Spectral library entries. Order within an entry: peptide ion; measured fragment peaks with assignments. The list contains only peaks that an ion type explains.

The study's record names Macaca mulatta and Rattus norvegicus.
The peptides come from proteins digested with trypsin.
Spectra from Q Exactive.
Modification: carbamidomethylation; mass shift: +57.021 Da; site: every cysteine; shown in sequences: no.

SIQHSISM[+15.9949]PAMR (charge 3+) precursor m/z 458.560
101.071=11 (imm Q)
110.071=21 (imm H)
158.093=5 (y1-NH3)
173.128=64 (a2)
175.119=32 (y1)
201.123=11 (b2)
237.628=12 (y4^2)
289.133=5 (y2-NH3)
306.159=8 (y2)
377.195=13 (y3)
466.241=5 (b4)
474.249=100 (y4)
535.262=10 (b5-H2O)
553.273=13 (b5)
644.319=10 (y6-CH4SO)
648.348=6 (b6-H2O)
708.319=6 (y6)
735.375=16 (b7-H2O)
753.393=5 (b7)
844.435=6 (y8-CH4SO)
Probability: 99%

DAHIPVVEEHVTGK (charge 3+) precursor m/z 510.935
110.071=58 (imm H)
129.102=39 (y1-H2O)
130.086=10 (y1-NH3)
147.113=15 (y1)
159.077=9 (a2)
169.133=37 (int PV-CO)
187.071=4 (b2)
187.107=5 (y2-NH3)
197.128=23 (int PV)
204.134=13 (y2)
209.103=6 (int AH)
209.139=4 (int HV-CO)
223.155=24 (int HI-CO)
229.118=4 (int VE)
237.134=6 (int HV)
251.150=15 (int HI)
267.109=6 (int EH)
271.158=4 (y5^2)
296.197=5 (int PVV)
305.182=20 (y3)
306.119=16 (b3-H2O)
322.187=4 (int AHI)
324.130=100 (b3)
326.674=4 (y6-H2O^2)
366.177=5 (int EHV)
396.151=7 (int EEH)
404.251=16 (y4)
409.220=11 (a4)
437.214=43 (b4)
495.220=8 (int VEEH)
534.268=9 (b5)
541.309=15 (y5)
547.795=19 (y10^2)
554.281=4 (int PVVEE)
633.335=22 (b6)
652.342=5 (y6-H2O)
670.353=13 (y6)
691.341=9 (int PVVEEH)
799.391=27 (y7)
880.446=4 (y8-H2O)
898.461=35 (y8)
997.531=9 (y9)
1094.586=7 (y10)
Probability: 99%

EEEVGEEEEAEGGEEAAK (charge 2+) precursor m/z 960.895
147.111=11 (y1)
187.071=14 (int GE)
218.148=11 (y2)
241.082=64 (b2-H2O)
259.092=36 (b2)
370.125=69 (b3-H2O)
388.133=50 (b3)
415.178=11 (int EEVG)
487.202=12 (b4)
661.313=40 (y7)
784.308=12 (b7-H2O)
790.355=20 (y8)
861.388=45 (y9)
990.439=19 (y10)
1119.471=31 (y11)
1248.528=45 (y12)
1377.568=16 (y13)
1434.579=100 (y14)
1533.662=14 (y15)
Probability: 99%

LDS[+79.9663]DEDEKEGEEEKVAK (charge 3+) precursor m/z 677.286
147.113=28 (y1)
201.123=31 (a2)
218.150=40 (y2)
229.118=32 (b2)
317.217=19 (y3)
413.167=15 (b4-H3PO4)
445.313=8 (y4)
573.804=8 (y10^2)
629.316=17 (y11-H2O^2)
638.328=8 (y11^2)
703.397=18 (y6)
760.360=8 (y13^2)
852.390=17 (y15-H3PO4^2)
889.459=36 (y8)
909.898=100 (y16-H3PO4^2)
1018.505=36 (y9)
Probability: 99%